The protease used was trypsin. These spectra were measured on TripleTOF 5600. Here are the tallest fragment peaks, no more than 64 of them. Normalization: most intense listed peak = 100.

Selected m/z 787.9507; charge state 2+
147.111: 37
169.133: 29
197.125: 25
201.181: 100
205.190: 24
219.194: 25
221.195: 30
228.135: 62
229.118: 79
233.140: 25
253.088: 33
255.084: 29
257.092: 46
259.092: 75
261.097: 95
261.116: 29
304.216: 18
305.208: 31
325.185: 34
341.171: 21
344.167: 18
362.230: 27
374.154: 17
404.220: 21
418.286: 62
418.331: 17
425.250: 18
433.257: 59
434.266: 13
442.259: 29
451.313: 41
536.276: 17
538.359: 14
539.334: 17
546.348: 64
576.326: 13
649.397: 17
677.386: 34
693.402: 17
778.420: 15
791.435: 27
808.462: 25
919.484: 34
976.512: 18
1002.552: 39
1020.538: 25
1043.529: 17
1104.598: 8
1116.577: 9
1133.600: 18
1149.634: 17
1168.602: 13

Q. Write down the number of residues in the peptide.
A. It has 11 residues.

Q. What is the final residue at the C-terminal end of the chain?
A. Valine, symbol V.

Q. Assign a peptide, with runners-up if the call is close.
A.
  [+304.2054]-LQMNQTLPVQV (99%)

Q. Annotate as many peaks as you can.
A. 442.259 = y4, 418.286 = b1 +[+304.2054]-L, 546.348 = b2 +Q, 677.386 = b3 +M, 791.435 = b4 +N, 919.484 = b5 +Q, 1020.538 = b6 +T, 229.118 = y2-NH3, 1116.577 = b7-NH3, 649.397 = a3, 325.185 = int(PVQ), 305.208 = intact tag

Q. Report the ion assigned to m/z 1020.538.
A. The peak at m/z 1020.538 is assigned to b6, which represents the first 6 residues (LQMNQT), charge 1+.